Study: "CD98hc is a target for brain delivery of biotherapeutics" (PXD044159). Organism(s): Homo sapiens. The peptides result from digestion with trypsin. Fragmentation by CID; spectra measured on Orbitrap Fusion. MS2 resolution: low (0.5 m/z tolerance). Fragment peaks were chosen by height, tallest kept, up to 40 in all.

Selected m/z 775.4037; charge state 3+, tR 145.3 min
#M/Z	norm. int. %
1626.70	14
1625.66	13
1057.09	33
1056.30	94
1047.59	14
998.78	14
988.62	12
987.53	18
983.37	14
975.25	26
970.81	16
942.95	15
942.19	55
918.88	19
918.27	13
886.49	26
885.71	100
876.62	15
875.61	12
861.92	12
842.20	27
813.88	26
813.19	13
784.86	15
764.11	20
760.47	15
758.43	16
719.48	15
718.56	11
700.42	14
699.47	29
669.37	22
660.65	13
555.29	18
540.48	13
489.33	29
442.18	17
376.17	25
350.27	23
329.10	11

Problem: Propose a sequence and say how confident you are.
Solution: NVDLLSDMVQEHDEPILK(tmt) [99%]

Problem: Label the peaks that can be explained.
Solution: 376.17 y1, 489.33 y2, 699.47 y4, 350.27 y4++, 669.37 y9++, 784.86 y11++, 842.20 y12++, 885.71 y13++, 942.19 y14++, 998.78 y15++, 1056.30 y16++, 329.10 b3, 442.18 b4, 555.29 b5, 987.53 b9, 1625.66 b14, 813.19 b14++, 861.92 b15++, 918.88 b16++, 975.25 b17++, 876.62 y13-H2O++, 700.42 y4 13C, 988.62 b9 13C, 1626.70 b14 13C

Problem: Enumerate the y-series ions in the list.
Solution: y1, y2, y4, y9, y11, y12, y13, y14, y15 and y16.

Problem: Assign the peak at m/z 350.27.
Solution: m/z 350.27 is y4++: the last 4 residues (PILK), charge 2+.